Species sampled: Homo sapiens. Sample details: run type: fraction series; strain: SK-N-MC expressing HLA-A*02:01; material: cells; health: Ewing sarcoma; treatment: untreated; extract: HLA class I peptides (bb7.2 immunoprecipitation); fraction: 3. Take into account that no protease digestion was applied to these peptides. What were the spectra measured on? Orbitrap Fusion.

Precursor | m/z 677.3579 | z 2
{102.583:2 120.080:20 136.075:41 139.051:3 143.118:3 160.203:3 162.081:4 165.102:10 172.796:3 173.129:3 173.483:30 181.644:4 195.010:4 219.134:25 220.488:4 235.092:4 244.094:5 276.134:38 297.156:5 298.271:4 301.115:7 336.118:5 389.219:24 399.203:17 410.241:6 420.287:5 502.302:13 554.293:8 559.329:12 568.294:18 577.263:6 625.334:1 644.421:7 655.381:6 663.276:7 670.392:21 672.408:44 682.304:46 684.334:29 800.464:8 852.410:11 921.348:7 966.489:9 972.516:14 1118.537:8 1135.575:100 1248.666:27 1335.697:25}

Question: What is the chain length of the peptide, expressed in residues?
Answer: 12 amino acid residues.

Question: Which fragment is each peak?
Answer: 219.134 -> y(2)+, 682.304 -> y(6)+, 852.410 -> y(8)+, 276.134 -> b(2)+, 389.219 -> b(3)+, 502.302 -> b(4)+, 559.329 -> b(5)+, 672.408 -> b(6)+, 800.464 -> b(7)+, 972.516 -> b(9)+, 1135.575 -> b(10)+, 1248.666 -> b(11)+, 655.381 -> b(6)-NH3+, 244.094 -> int QD, 301.115 -> int QDG, 336.118 -> int DGY, 120.080 -> imm F, 136.075 -> imm Y

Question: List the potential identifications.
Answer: FQLIGIQDGYLS (prob. 0.99)

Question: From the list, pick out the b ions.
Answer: b2, b3, b4, b5, b6, b7, b9, b10 and b11.